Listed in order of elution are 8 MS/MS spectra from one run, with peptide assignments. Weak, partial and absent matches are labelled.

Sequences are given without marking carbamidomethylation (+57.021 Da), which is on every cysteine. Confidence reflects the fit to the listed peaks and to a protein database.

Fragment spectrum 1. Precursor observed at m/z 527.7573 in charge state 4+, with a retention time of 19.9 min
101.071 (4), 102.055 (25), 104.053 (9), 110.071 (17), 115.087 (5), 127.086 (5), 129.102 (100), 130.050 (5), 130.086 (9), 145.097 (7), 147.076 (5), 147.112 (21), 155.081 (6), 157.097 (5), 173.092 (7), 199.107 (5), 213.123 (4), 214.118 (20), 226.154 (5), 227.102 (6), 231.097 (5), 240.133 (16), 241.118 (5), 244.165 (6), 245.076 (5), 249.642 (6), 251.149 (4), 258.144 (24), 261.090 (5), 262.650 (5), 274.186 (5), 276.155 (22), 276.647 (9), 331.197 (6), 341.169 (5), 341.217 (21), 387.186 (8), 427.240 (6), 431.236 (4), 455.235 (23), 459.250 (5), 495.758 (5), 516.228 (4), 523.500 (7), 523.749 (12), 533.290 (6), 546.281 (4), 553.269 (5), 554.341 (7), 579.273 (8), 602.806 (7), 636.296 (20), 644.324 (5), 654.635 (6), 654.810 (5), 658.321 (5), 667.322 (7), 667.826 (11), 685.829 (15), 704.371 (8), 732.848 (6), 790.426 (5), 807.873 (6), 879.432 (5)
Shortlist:
1. KEEEKMEVDEAEKKEEK 0.99
Molecular formula: C87H146N22O36S; Precursor error: +0.5 ppm; Organism: Homo sapiens; Precursor neutral mass: 2107.000 Da; Order taken from the database: K1-E2, K14-E15
Ions assigned:
101.071 4 unknown
102.055 25 imm E
104.053 9 imm M
110.071 17 unknown
115.087 5 unknown
127.086 5 unknown
129.102 100 y_1-H2O+
130.050 5 unknown
130.086 9 y_1-NH3+
145.097 7 unknown
147.076 5 unknown
147.112 21 y_1+
155.081 6 unknown
157.097 5 unknown
173.092 7 unknown
199.107 5 unknown
213.123 4 unknown
214.118 20 unknown
226.154 5 unknown
227.102 6 unknown
231.097 5 unknown
240.133 16 b_2-H2O+
241.118 5 b_2-NH3+
244.165 6 unknown
245.076 5 unknown
249.642 6 unknown
251.149 4 unknown
258.144 24 b_2+
261.090 5 unknown
262.650 5 unknown
274.186 5 unknown
276.155 22 y_2+
276.647 9 unknown
331.197 6 y_5++
341.169 5 unknown
341.217 21 unknown
387.186 8 b_3+
427.240 6 unknown
431.236 4 y_7++
455.235 23 unknown
459.250 5 unknown
495.758 5 y_8++
516.228 4 b_4+
523.500 7 prec-NH3++++
523.749 12 prec-NH3++++ iso1
533.290 6 y_4+
546.281 4 unknown
553.269 5 y_9++
554.341 7 unknown
579.273 8 unknown
602.806 7 y_10++
636.296 20 unknown
644.324 5 b_5+
654.635 6 b_16+++
654.810 5 unknown
658.321 5 y_11-H2O++
667.322 7 y_11++
667.826 11 y_11++ iso1
685.829 15 unknown
704.371 8 unknown
732.848 6 y_12++
790.426 5 y_6+
807.873 6 unknown
879.432 5 unknown

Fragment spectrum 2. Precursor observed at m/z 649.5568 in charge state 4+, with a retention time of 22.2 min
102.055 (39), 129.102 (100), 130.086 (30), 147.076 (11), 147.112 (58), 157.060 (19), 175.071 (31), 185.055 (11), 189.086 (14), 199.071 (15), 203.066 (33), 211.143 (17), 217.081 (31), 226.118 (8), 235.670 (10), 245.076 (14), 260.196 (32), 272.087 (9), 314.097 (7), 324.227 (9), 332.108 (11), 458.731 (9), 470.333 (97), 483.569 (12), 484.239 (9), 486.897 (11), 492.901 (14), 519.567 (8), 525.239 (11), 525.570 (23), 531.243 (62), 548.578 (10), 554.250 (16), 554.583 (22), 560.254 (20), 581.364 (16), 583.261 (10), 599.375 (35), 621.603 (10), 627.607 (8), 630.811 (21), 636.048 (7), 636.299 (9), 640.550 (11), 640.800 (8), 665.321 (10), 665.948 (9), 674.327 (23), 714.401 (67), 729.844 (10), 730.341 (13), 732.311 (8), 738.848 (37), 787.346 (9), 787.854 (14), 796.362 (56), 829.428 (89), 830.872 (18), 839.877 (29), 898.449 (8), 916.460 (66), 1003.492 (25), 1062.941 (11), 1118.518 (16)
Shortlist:
1. KNQNSSKKESESEDSSDDEPLIK as its M+1 isotope 0.90
Molecular formula: C104H172N30O47; Organism: Homo sapiens; Precursor neutral mass: 2594.198 Da (M+1 peak); Order taken from the database: K1-E11, P20-L21
Ions assigned:
102.055 39 imm E
129.102 100 y_1-H2O+
130.086 30 y_1-NH3+
147.076 11 SS-CO internal
147.112 58 y_1+
157.060 19 SS-H2O internal
175.071 31 SS internal
185.055 11 DS-H2O internal
189.086 14 ES-CO internal
199.071 15 ES-H2O internal
203.066 33 DS internal
211.143 17 PL internal
217.081 31 ES internal
226.118 8 b_2-NH3+
235.670 10 y_4++
245.076 14 ED internal
260.196 32 y_2+
272.087 9 unknown
314.097 7 SED-H2O internal
324.227 9 PLI internal
332.108 11 SED internal
458.731 9 y_8++
470.333 97 y_4+
483.569 12 unknown
484.239 9 unknown
486.897 11 unknown
492.901 14 b_13+++
519.567 8 unknown
525.239 11 unknown
525.570 23 unknown
531.243 62 b_14+++
548.578 10 unknown
554.250 16 unknown
554.583 22 unknown
560.254 20 b_15+++
581.364 16 y_5-H2O+
583.261 10 unknown
599.375 35 y_5+
621.603 10 unknown
627.607 8 b_17+++
630.811 21 b_11++
636.048 7 unknown
636.299 9 unknown
640.550 11 unknown
640.800 8 unknown
665.321 10 b_12-H2O++
665.948 9 b_18+++
674.327 23 b_12++
714.401 67 y_6+
729.844 10 b_13-H2O++
730.341 13 b_13-NH3++
732.311 8 unknown
738.848 37 b_13++
787.346 9 unknown
787.854 14 b_14-NH3++
796.362 56 b_14++
829.428 89 y_7+
830.872 18 b_15-H2O++
839.877 29 b_15++
898.449 8 y_8-H2O+
916.460 66 y_8+
1003.492 25 y_9+
1062.941 11 b_19++
1118.518 16 y_10+

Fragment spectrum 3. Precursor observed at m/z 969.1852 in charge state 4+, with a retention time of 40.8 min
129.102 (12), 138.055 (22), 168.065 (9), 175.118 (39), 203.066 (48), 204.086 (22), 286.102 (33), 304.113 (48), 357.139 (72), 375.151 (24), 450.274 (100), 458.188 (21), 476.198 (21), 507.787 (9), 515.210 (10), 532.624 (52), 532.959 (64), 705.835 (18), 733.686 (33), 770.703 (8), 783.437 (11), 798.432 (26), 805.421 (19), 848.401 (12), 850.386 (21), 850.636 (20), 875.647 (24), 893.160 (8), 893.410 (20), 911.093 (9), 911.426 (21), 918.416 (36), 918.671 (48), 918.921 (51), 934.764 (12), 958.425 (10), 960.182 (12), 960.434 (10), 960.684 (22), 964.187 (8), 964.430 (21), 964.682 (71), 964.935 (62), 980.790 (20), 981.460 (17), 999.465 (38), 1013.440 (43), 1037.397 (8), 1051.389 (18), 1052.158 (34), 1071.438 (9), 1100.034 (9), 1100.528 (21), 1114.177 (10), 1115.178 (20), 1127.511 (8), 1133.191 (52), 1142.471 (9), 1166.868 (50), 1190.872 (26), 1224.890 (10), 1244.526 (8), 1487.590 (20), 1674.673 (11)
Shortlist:
1. SDTATGGESAGHATSSQEPSGCSDQRPAEDLNIRVER as its M+1 isotope 0.45
2. SDTATGGESAGHATSSQ[+0.9840]EPSGCSDQRPAEDLNIRVER 0.40
3. SDTATGGESAGHATSSQEPSGCSDQ[+0.9840]RPAEDLNIRVER 0.05
Organism: Homo sapiens; Precursor neutral mass: 3872.712 Da (M+1 peak)
Ions assigned for the first candidate:
129.102 12 unknown
138.055 22 unknown
168.065 9 unknown
175.118 39 y_1+
203.066 48 b_2+
204.086 22 unknown
286.102 33 b_3-H2O+
304.113 48 b_3+
357.139 72 b_4-H2O+
375.151 24 b_4+
450.274 100 y_7++
458.188 21 b_5-H2O+
476.198 21 b_5+
507.787 9 y_8++
515.210 10 b_6-H2O+
532.624 52 y_13+++
532.959 64 y_13+++ iso1
705.835 18 unknown
733.686 33 y_19+++
770.703 8 unknown
783.437 11 unknown
798.432 26 y_13++
805.421 19 unknown
848.401 12 y_22+++
850.386 21 unknown
850.636 20 unknown
875.647 24 unknown
893.160 8 y_34++++
893.410 20 y_34++++ iso1
911.093 9 y_24+++
911.426 21 y_24+++ iso1
918.416 36 y_35++++
918.671 48 y_35++++ iso1
918.921 51 y_35++++ iso2
934.764 12 y_25+++
958.425 10 unknown
960.182 12 unknown
960.434 10 unknown
960.684 22 unknown
964.187 8 unknown
964.430 21 prec-H2O++++
964.682 71 prec-NH3++++
964.935 62 prec-NH3++++ iso1
980.790 20 unknown
981.460 17 unknown
999.465 38 y_27+++
1013.440 43 unknown
1037.397 8 unknown
1051.389 18 unknown
1052.158 34 y_29+++
1071.438 9 b_12+
1100.034 9 y_19++
1100.528 21 y_19++ iso1
1114.177 10 y_31+++
1115.178 20 unknown
1127.511 8 unknown
1133.191 52 y_32+++
1142.471 9 b_13+
1166.868 50 y_33+++
1190.872 26 unknown
1224.890 10 unknown
1244.526 8 unknown
1487.590 20 b_30++
1674.673 11 b_18+

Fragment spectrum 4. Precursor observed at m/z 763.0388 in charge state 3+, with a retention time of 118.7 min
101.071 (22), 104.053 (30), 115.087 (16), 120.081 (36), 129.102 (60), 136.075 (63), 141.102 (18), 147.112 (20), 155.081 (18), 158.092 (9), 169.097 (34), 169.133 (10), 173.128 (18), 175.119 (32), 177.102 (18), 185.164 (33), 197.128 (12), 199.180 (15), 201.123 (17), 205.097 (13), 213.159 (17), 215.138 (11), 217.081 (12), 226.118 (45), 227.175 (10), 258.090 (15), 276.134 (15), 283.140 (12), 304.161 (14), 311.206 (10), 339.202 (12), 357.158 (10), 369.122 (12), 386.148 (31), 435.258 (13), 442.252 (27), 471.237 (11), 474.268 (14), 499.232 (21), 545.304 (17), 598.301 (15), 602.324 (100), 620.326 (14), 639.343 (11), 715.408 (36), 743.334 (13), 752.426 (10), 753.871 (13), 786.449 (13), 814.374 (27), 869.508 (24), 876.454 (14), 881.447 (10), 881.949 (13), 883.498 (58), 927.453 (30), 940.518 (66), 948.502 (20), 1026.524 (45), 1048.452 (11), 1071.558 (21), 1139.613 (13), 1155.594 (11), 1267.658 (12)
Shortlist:
1. MGAN[+0.9840]SLERMGPAMGPALGAGIER 0.95
Molecular formula: C94H159N29O31S3; Precursor error: +1.2 ppm; Organism: Homo sapiens; Precursor neutral mass: 2286.095 Da; Order taken from the database: M1-G10, P11-A12, G20-I21
Ions assigned:
101.071 22 unknown
104.053 30 imm M
115.087 16 unknown
120.081 36 unknown
129.102 60 unknown
136.075 63 unknown
141.102 18 unknown
147.112 20 unknown
155.081 18 unknown
158.092 9 y_1-NH3+
169.097 34 unknown
169.133 10 unknown
173.128 18 unknown
175.119 32 y_1+
177.102 18 unknown
185.164 33 unknown
197.128 12 unknown
199.180 15 unknown
201.123 17 unknown
205.097 13 unknown
213.159 17 unknown
215.138 11 unknown
217.081 12 unknown
226.118 45 GPA internal
227.175 10 unknown
258.090 15 unknown
276.134 15 unknown
283.140 12 unknown
304.161 14 y_2+
311.206 10 unknown
339.202 12 GPAL internal
357.158 10 MGPA internal
369.122 12 unknown
386.148 31 unknown
435.258 13 unknown
442.252 27 y_9++
471.237 11 unknown
474.268 14 y_4+
499.232 21 unknown
545.304 17 y_5+
598.301 15 unknown
602.324 100 y_6+
620.326 14 y_13++
639.343 11 unknown
715.408 36 y_7+
743.334 13 unknown
752.426 10 unknown
753.871 13 unknown
786.449 13 y_8+
814.374 27 unknown
869.508 24 unknown
876.454 14 unknown
881.447 10 unknown
881.949 13 unknown
883.498 58 y_9+
927.453 30 unknown
940.518 66 y_10+
948.502 20 unknown
1026.524 45 unknown
1048.452 11 b_10+
1071.558 21 y_11+
1139.613 13 unknown
1155.594 11 unknown
1267.658 12 unknown

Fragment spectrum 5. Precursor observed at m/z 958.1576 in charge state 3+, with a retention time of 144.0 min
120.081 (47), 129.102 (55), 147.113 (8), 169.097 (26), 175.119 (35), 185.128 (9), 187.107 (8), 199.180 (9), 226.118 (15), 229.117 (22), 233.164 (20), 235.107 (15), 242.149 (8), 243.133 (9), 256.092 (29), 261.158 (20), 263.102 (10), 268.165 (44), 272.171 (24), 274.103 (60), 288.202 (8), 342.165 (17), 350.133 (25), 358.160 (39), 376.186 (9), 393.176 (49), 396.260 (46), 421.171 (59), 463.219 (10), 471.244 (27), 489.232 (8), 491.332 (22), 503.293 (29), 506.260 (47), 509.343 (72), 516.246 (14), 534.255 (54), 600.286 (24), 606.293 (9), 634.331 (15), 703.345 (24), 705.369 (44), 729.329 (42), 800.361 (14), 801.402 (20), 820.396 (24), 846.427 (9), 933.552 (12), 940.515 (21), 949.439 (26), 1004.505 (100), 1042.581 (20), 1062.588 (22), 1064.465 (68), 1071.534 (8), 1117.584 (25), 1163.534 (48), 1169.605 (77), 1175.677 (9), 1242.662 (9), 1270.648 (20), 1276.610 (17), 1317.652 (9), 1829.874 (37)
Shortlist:
1. ASDFLPAVKIPQQAELVDEDAMSQIR as its M+1 isotope 0.90
Molecular formula: C125H203N33O42S; Organism: Homo sapiens; Precursor neutral mass: 2871.451 Da (M+1 peak); Order taken from the database: A1-D3, P6-I10, P11-E15, S23-Q24
Ions assigned:
120.081 47 imm F
129.102 55 unknown
147.113 8 unknown
169.097 26 PA internal
175.119 35 y_1+
185.128 9 unknown
187.107 8 unknown
199.180 9 unknown
226.118 15 PQ internal
229.117 22 unknown
233.164 20 FL-CO internal
235.107 15 DF-CO internal
242.149 8 QI internal
243.133 9 EL internal
256.092 29 b_3-H2O+
261.158 20 FL internal
263.102 10 DF internal
268.165 44 PAV internal
272.171 24 unknown
274.103 60 b_3+
288.202 8 y_2+
342.165 17 unknown
350.133 25 SDF internal
358.160 39 unknown
376.186 9 DFL internal
393.176 49 a_4+
396.260 46 PAVK internal
421.171 59 b_4+
463.219 10 SDFL internal
471.244 27 unknown
489.232 8 unknown
491.332 22 unknown
503.293 29 y_4+
506.260 47 a_5+
509.343 72 PAVKI internal
516.246 14 b_5-H2O+
534.255 54 b_5+
600.286 24 unknown
606.293 9 unknown
634.331 15 y_5+
703.345 24 unknown
705.369 44 y_6+
729.329 42 unknown
800.361 14 unknown
801.402 20 unknown
820.396 24 y_7+
846.427 9 unknown
933.552 12 unknown
940.515 21 unknown
949.439 26 y_8+
1004.505 100 unknown
1042.581 20 b_10+
1062.588 22 unknown
1064.465 68 y_9+
1071.534 8 unknown
1117.584 25 unknown
1163.534 48 y_10+
1169.605 77 y_21++
1175.677 9 unknown
1242.662 9 unknown
1270.648 20 unknown
1276.610 17 y_11+
1317.652 9 unknown
1829.874 37 y_16+

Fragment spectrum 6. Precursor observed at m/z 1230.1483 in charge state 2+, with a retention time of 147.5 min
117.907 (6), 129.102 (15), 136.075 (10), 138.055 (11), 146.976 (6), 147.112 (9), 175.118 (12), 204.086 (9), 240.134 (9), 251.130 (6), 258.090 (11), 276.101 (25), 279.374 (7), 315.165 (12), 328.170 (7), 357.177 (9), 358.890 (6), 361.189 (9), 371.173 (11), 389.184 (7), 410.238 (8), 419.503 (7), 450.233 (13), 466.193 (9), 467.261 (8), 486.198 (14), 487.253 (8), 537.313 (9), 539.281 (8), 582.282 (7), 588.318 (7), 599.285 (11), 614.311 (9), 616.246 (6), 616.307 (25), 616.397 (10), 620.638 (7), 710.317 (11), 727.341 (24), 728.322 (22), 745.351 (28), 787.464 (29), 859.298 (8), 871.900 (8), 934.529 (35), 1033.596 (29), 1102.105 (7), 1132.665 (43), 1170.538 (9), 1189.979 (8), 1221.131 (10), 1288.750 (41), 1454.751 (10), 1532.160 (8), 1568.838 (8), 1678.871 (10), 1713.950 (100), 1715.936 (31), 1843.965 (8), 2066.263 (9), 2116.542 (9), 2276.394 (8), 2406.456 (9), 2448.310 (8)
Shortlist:
1. GMSLNLEPDNVGVVVFGNDKLIK as its M+1 isotope 0.90
Molecular formula: C109H180N28O34S; Organism: Homo sapiens; Precursor neutral mass: 2458.282 Da (M+1 peak); Order taken from the database: G1-S3, N5-L6, P8-V11, G12-V13, G17-N18, D19-I22
Ions assigned:
117.907 6 unknown
129.102 15 y_1-H2O+
136.075 10 unknown
138.055 11 unknown
146.976 6 unknown
147.112 9 y_1+
175.118 12 unknown
204.086 9 unknown
240.134 9 unknown
251.130 6 unknown
258.090 11 b_3-H2O+
276.101 25 b_3+
279.374 7 unknown
315.165 12 SLN internal
328.170 7 unknown
357.177 9 NLE internal
358.890 6 unknown
361.189 9 a_4+
371.173 11 b_4-H2O+
389.184 7 b_4+
410.238 8 unknown
419.503 7 unknown
450.233 13 unknown
466.193 9 unknown
467.261 8 unknown
486.198 14 b_5-NH3+
487.253 8 unknown
537.313 9 unknown
539.281 8 unknown
582.282 7 PDNVGV internal
588.318 7 a_6+
599.285 11 b_6-NH3+
614.311 9 unknown
616.246 6 unknown
616.307 25 b_6+
616.397 10 y_5+
620.638 7 unknown
710.317 11 unknown
727.341 24 b_7-H2O+
728.322 22 b_7-NH3+
745.351 28 b_7+
787.464 29 y_7+
859.298 8 unknown
871.900 8 unknown
934.529 35 y_8+
1033.596 29 y_9+
1102.105 7 unknown
1132.665 43 y_10+
1170.538 9 b_11+
1189.979 8 unknown
1221.131 10 prec-NH3++
1288.750 41 y_12+
1454.751 10 unknown
1532.160 8 unknown
1568.838 8 unknown
1678.871 10 unknown
1713.950 100 y_16+
1715.936 31 unknown
1843.965 8 unknown
2066.263 9 unknown
2116.542 9 unknown
2276.394 8 unknown
2406.456 9 unknown
2448.310 8 unknown

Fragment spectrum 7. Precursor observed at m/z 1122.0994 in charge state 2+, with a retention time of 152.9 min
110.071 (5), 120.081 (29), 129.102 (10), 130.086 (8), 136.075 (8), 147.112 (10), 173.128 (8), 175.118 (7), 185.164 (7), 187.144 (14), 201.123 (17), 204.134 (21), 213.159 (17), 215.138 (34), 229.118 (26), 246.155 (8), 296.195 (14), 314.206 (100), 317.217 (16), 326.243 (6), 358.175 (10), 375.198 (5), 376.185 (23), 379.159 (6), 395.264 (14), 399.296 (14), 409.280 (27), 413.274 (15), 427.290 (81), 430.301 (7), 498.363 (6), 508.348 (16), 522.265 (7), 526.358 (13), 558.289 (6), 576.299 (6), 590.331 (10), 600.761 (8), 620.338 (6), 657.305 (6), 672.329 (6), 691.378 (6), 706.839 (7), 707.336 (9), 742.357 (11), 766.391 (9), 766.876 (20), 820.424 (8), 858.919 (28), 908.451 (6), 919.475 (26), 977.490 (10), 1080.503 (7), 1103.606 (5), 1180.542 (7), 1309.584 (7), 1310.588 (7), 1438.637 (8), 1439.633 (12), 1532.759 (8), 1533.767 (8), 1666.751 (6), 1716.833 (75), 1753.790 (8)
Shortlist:
1. TIVLVPSPLGQQQDMIFEAR as its M+1 isotope 0.90
Molecular formula: C100H164N26O30S; Organism: Homo sapiens; Precursor neutral mass: 2242.184 Da (M+1 peak); Order taken from the database: T1-I2, P6-S7, P8-D14, M15-I16
Ions assigned:
110.071 5 unknown
120.081 29 imm F
129.102 10 unknown
130.086 8 unknown
136.075 8 unknown
147.112 10 unknown
173.128 8 unknown
175.118 7 y_1+
185.164 7 IV-CO internal
187.144 14 a_2+
201.123 17 unknown
204.134 21 unknown
213.159 17 IV internal
215.138 34 b_2+
229.118 26 unknown
246.155 8 y_2+
296.195 14 b_3-H2O+
314.206 100 b_3+
317.217 16 unknown
326.243 6 IVL internal
358.175 10 y_3-NH3+
375.198 5 y_3+
376.185 23 unknown
379.159 6 unknown
395.264 14 unknown
399.296 14 a_4+
409.280 27 b_4-H2O+
413.274 15 unknown
427.290 81 b_4+
430.301 7 unknown
498.363 6 a_5+
508.348 16 b_5-H2O+
522.265 7 y_4+
526.358 13 b_5+
558.289 6 unknown
576.299 6 unknown
590.331 10 unknown
600.761 8 unknown
620.338 6 unknown
657.305 6 unknown
672.329 6 unknown
691.378 6 unknown
706.839 7 unknown
707.336 9 unknown
742.357 11 unknown
766.391 9 y_6+
766.876 20 y_13++
820.424 8 unknown
858.919 28 y_15++
908.451 6 y_16++
919.475 26 unknown
977.490 10 unknown
1080.503 7 unknown
1103.606 5 unknown
1180.542 7 unknown
1309.584 7 unknown
1310.588 7 unknown
1438.637 8 unknown
1439.633 12 unknown
1532.759 8 y_13+
1533.767 8 y_13+ iso1
1666.751 6 unknown
1716.833 75 y_15+
1753.790 8 unknown

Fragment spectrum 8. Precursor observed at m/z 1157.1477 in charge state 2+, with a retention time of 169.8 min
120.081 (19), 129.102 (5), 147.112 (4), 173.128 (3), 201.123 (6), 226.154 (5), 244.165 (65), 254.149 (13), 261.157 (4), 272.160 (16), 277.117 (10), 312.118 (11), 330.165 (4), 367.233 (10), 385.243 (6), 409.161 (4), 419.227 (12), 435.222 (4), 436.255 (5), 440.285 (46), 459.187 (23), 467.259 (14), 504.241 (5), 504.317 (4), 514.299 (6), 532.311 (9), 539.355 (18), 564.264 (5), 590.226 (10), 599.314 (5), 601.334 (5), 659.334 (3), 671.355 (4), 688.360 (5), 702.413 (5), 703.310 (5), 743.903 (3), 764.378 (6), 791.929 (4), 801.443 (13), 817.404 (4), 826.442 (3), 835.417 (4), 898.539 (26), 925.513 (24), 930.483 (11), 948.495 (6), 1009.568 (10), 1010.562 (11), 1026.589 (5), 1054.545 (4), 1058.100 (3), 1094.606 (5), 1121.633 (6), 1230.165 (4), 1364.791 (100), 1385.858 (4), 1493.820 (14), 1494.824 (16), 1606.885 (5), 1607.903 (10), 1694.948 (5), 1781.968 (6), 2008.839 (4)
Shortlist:
1. LASLFSSLEPQIQPVYVPVPK as its M+1 isotope 0.90
Molecular formula: C110H174N24O30; Organism: Homo sapiens; Precursor neutral mass: 2312.281 Da (M+1 peak); Order taken from the database: L1-S3, S6-L8, P10-I12, P14-V15, P18-V19
Ions assigned:
120.081 19 imm F
129.102 5 y_1-H2O+
147.112 4 y_1+
173.128 3 SL-CO internal
201.123 6 SL internal
226.154 5 y_2-H2O+
244.165 65 y_2+
254.149 13 b_3-H2O+
261.157 4 LF internal
272.160 16 b_3+
277.117 10 unknown
312.118 11 unknown
330.165 4 SLE internal
367.233 10 b_4-H2O+
385.243 6 b_4+
409.161 4 unknown
419.227 12 ASLF internal
435.222 4 SLFS internal
436.255 5 unknown
440.285 46 y_4+
459.187 23 unknown
467.259 14 PQIQ internal
504.241 5 unknown
504.317 4 a_5+
514.299 6 b_5-H2O+
532.311 9 b_5+
539.355 18 y_5+
564.264 5 unknown
590.226 10 unknown
599.314 5 unknown
601.334 5 b_6-H2O+
659.334 3 unknown
671.355 4 unknown
688.360 5 b_7-H2O+
702.413 5 y_6+
703.310 5 unknown
743.903 3 unknown
764.378 6 unknown
791.929 4 unknown
801.443 13 b_8-H2O+
817.404 4 unknown
826.442 3 unknown
835.417 4 unknown
898.539 26 y_8+
925.513 24 unknown
930.483 11 b_9-H2O+
948.495 6 b_9+
1009.568 10 y_9-NH3+
1010.562 11 unknown
1026.589 5 y_9+
1054.545 4 unknown
1058.100 3 unknown
1094.606 5 unknown
1121.633 6 unknown
1230.165 4 unknown
1364.791 100 y_12+
1385.858 4 unknown
1493.820 14 y_13+
1494.824 16 y_13+ iso1
1606.885 5 unknown
1607.903 10 unknown
1694.948 5 unknown
1781.968 6 unknown
2008.839 4 unknown

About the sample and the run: The sample was taken from Homo sapiens. Sample conditions: method: strong cation exchange fractionation; extract: strong cation exchange peptide fraction; fraction: SCX fraction 5. Proteins were cut into peptides with trypsin. For these spectra the fragmentation method was HCD.